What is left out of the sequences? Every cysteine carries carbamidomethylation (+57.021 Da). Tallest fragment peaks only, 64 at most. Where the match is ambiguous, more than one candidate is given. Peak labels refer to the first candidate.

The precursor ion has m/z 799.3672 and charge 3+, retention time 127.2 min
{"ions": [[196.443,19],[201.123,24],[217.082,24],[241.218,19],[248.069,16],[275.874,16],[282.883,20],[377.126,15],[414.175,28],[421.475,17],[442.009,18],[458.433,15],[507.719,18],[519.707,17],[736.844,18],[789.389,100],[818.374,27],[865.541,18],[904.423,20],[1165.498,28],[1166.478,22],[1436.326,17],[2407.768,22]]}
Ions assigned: y7 789.389; y8 904.423; b3 414.175; b7 818.374; b10 1165.498
Rank 1: EFHISGFMTDVDLDPGCTLNK
Reliability: 90%
Competing matches: nothing close
Calculated mass: 2395.0824 Da
Intensity explained: 38%
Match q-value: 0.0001
Protein's organism: Sparus aurata
Neutral mass: 2395.080 Da

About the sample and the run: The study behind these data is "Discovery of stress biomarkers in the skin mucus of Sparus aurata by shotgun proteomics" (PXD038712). Taxonomy: Sparus aurata. Sample conditions: material: skin mucus; treatment: hypoxia. Cleavage enzyme: trypsin. Instrument = Q Exactive.